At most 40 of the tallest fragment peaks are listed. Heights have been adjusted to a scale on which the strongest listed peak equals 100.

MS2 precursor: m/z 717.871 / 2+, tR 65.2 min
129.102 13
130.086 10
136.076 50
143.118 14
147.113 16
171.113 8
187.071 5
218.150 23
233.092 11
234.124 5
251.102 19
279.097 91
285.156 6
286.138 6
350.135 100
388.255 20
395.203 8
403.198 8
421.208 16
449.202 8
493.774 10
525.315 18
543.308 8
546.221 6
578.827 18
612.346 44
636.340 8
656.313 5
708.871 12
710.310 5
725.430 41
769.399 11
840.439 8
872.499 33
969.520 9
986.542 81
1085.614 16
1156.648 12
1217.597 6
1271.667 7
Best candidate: YDAVNFISHGIAK
Estimated confidence: confident
Intensity explained: 94%; Cleavages seen: 11 of 12; Protein: ATP-dependent Clp protease ATP-binding subunit ClpA (clpA, A0ABX6EH39); Measured neutral mass: 1433.727 Da; Order not fixed by the main ion series: G10-I11
Assigned peaks:
129.102,y1-H2O
130.086,y1-NH3
136.076,imm. Y
143.118,int AV-CO
147.113,y1
171.113,int AV
187.071,int DA
218.150,y2
251.102,a2
279.097,b2
285.156,int AVN
286.138,int DAV
350.135,b3
388.255,y4
395.203,int ISHG
421.208,a4
449.202,b4
493.774,y9 2+
525.315,y5
543.308,y10 2+
546.221,b5-NH3
578.827,y11 2+
612.346,y6
636.340,y12 2+
708.871,prec-H2O 2+
710.310,b6
725.430,y7
872.499,y8
969.520,y9-NH3
986.542,y9
1085.614,y10
1156.648,y11
1217.597,b11
1271.667,y12

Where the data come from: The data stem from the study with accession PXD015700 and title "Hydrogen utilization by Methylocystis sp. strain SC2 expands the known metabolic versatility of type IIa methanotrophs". The sample analysed here came from Methylocystis hydrogenophila. Conditions of this sample: strain: SC2; material: cells. Enzyme: trypsin. Source instrument: Q Exactive.